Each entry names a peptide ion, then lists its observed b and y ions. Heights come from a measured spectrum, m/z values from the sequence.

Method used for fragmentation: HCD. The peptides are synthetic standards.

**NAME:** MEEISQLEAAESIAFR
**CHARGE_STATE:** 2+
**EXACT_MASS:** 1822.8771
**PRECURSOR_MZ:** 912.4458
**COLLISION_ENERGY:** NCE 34
mass	abundance (%)	Annotation
175.119	100.0	y1
261.090	52.3	b2
322.187	8.5	y2
390.133	68.8	b3
393.224	9.4	y3
593.341	16.8	y5
722.383	11.2	y6
793.420	19.9	y7
864.457	46.5	y8
993.500	83.9	y9
1106.584	49.9	y10
1234.643	18.1	y11
1321.675	83.4	y12
1434.759	17.4	y13
1563.801	8.3	y14
END

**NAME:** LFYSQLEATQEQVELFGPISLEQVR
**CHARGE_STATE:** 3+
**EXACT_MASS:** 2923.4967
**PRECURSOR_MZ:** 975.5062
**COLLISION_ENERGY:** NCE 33
mass	abundance (%)	Annotation
175.119	51.9	y1
261.160	25.9	b2
424.223	9.2	b3
511.255	9.3	b4
531.289	10.0	y4
639.314	8.1	b5
644.373	12.0	y5
731.405	48.7	y6
752.398	14.9	b6
844.489	10.1	y7
881.440	14.1	b7
941.541	58.5	y8
952.477	9.1	b8
998.563	100.0	y9
1145.631	64.4	y10
1310.626	9.2	b11
1332.679	12.6	y23++
1387.758	13.4	y12
END

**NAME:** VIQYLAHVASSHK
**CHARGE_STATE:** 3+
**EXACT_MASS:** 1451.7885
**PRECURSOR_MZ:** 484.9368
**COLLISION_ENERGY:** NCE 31
mass	abundance (%)	Annotation
147.113	100.0	y1
213.160	52.4	b2
284.172	27.9	y2
341.218	16.1	b3
383.204	22.4	y7++
418.722	36.6	y8++
458.236	22.7	y4
504.282	8.4	b4
529.273	39.4	y5
556.796	37.1	y10++
620.825	26.0	y11++
628.341	34.0	y6
688.403	2.0	b6
765.400	51.7	y7
836.437	28.3	y8
949.521	21.2	y9
1112.585	6.9	y10
END

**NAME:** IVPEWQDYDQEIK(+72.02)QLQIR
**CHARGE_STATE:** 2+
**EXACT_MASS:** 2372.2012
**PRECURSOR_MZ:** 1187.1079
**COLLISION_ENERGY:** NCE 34
mass	abundance (%)	Annotation
175.119	45.9	y1
213.160	11.7	b2
288.203	24.9	y2
416.262	48.0	y3
529.346	48.5	y4
657.404	60.2	y5
857.520	100.0	y6
967.984	6.2	y14++
970.604	48.2	y7
1081.032	10.8	y16++
1099.647	42.4	y8
1227.706	84.5	y9
1342.733	66.2	y10
1505.796	67.2	y11
1620.823	81.6	y12
1748.881	32.7	y13
1934.961	16.8	y14
END

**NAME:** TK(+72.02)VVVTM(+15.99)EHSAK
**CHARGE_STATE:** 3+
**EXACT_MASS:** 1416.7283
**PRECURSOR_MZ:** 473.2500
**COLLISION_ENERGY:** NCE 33
mass	abundance (%)	Annotation
147.113	27.5	y1
201.123	19.8	b3++
218.150	10.9	y2
300.192	17.6	b5++
302.171	100.0	b2
305.182	22.8	y3
401.239	49.8	b3
410.187	26.0	y7++
424.233	8.5	b7++
442.241	26.7	y4
459.721	30.7	y8++
500.308	29.2	b4
509.255	13.3	y9++
558.790	5.8	y10++
571.283	23.4	y5
599.376	5.5	b5
718.319	22.2	y6
819.367	73.4	y7
918.435	59.4	y8
1017.503	15.0	y9
END

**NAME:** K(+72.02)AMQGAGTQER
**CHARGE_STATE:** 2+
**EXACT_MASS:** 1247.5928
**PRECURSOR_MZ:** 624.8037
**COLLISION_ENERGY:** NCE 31
mass	abundance (%)	Annotation
175.119	41.0	y1
272.160	100.0	b2
295.648	1.5	y5++
304.162	6.2	y2
403.201	59.1	b3
423.707	1.7	y8++
432.220	5.7	y3
489.227	4.5	y9++
531.260	5.9	b4
533.268	8.9	y4
590.289	26.1	y5
659.318	3.7	b6
661.326	13.9	y6
716.340	2.8	b7
718.348	85.0	y7
817.387	0.7	b8
846.406	31.4	y8
977.447	33.0	y9
1048.484	10.1	y10
END

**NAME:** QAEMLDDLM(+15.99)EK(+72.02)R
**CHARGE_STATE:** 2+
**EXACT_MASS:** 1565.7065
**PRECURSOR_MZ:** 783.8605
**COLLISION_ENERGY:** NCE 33
mass	abundance (%)	Annotation
175.119	79.3	y1
200.103	67.7	b2
329.146	61.9	b3
375.235	37.1	y2
504.278	20.4	y3
651.313	17.3	y4
764.397	28.0	y5
879.424	32.6	y6
994.451	100.0	y7
1107.535	49.8	y8
1238.576	26.0	y9
1367.618	30.4	y10
END